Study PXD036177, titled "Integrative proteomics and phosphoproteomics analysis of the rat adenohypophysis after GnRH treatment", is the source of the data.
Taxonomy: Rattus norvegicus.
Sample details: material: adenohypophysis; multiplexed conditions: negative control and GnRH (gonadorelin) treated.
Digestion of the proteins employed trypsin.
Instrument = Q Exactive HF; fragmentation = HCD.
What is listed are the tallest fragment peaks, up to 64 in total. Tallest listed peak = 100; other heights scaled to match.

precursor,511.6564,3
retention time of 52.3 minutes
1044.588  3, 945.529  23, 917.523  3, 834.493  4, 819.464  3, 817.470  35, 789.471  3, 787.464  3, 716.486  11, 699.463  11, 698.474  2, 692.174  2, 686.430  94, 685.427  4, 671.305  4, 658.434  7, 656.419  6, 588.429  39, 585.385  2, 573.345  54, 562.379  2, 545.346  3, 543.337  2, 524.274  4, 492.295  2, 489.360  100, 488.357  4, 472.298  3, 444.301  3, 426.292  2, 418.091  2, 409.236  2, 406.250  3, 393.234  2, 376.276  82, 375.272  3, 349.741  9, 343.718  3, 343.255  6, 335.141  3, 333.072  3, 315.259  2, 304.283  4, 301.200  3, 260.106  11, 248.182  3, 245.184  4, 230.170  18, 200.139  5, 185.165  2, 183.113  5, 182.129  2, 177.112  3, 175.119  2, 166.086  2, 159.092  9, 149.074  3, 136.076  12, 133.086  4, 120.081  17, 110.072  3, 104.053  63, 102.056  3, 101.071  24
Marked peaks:
immonium Q: 101.071
immonium E: 102.056
immonium M: 104.053
intact tag: 230.170
y2^2+: 245.184
MQ internal: 260.106
a1: 315.259
b1: 343.255
y1: 376.276
b2-H2O: 426.292
b2: 444.301
y6-NH3^2+: 472.298
y2: 489.360
a3: 545.346
b3: 573.345
y3: 588.429
a4: 658.434
b4: 686.430
y4-H2O: 698.474
y4-NH3: 699.463
y4: 716.486
a5: 789.471
b5: 817.470
b6: 945.529
b7: 1044.588
Top hit: (tmt)-ITELMQVLK(tmt)
Certainty: 99%
Other contenders: none
Mods: a TMT 6/10/11-plex tag on the N-terminus and a TMT 6/10/11-plex tag on K9 | Precursor mass error: +3.9 ppm | Intensity explained: 80% | Cleavages seen: 8 of 8 | Organism: Rattus norvegicus | Order not shown by the fragments: none